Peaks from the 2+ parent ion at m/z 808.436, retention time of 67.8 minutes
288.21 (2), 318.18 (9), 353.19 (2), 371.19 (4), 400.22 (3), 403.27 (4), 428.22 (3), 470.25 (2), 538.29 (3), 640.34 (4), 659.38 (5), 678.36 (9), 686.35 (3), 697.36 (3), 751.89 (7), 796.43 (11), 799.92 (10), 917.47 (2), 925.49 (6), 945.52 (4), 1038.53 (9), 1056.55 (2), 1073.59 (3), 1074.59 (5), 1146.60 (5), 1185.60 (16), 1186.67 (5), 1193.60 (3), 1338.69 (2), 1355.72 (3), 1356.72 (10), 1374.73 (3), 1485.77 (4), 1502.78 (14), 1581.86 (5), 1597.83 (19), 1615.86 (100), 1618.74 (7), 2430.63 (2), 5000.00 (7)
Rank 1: ELQVHALWTDIYK
Confidence in the match: low
Could also be: LEQVHALWTDIYK - very low
These differ by one swap of neighbours.
Fragment matches (best match): b3-H2O 353.19 | b3 371.19 | y4 538.29 | b6 678.36 | p-NH3^2+ 799.92 | y9 1146.60 | b10 1193.60 | y11-H2O 1355.72 | p 1615.86

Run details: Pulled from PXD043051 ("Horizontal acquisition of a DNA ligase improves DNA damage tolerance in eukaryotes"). Source species: Adineta vaga. Conditions of this sample: material: whole animal soluble protein extract. Digestion of the proteins employed trypsin. These spectra were measured on timsTOF Pro.